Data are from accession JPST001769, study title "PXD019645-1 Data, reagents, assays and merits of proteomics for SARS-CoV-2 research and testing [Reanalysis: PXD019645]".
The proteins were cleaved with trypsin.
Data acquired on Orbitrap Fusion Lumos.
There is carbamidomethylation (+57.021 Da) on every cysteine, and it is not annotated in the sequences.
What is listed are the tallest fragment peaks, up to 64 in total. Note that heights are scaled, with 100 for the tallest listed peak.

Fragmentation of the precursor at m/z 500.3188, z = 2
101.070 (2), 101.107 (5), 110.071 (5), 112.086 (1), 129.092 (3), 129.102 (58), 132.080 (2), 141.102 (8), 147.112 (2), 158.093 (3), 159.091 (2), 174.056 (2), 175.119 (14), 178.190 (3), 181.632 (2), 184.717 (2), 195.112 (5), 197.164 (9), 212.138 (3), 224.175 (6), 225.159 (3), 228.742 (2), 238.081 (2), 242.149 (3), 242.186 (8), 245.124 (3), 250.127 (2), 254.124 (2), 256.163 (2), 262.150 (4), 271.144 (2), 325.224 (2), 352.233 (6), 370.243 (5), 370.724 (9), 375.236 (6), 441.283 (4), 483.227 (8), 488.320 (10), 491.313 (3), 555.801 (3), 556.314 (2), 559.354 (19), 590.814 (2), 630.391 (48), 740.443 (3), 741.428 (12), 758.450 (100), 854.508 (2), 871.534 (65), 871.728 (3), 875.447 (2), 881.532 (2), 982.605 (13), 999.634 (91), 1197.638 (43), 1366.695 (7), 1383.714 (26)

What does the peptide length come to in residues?
The peptide has 9 residues.

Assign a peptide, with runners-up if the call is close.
{"KLQAALISR": 0.99}

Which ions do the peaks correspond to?
y7 (758.450) | precursor (999.634) | y8 (871.534) | y6 (630.391) | y5 (559.354) | y1 (175.119) | y7-17 (741.428) | y4 (488.320) | y7-18^2 (370.724) | b2 (242.186) | b2-18 (224.175) | b3-18 (352.233) | y3 (375.236) | b3 (370.243) | a1 (101.107) | b4 (441.283) | y2 (262.150) | y7-18 (740.443) | precursor-18^2 (491.313) | int(LQ) (242.149) | y2-17 (245.124) | b4-18^2 (212.138) | b2-17 (225.159) | y1-17 (158.093) | y8-17 (854.508) | int(AAL) (256.163) | imm. Q (101.070) | imm. R-17 (112.086)

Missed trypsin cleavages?
No cut occurred after K1, so the count is 1.

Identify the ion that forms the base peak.
It is y7 at m/z 758.450: the last 7 residues (QAALISR), charge 1+.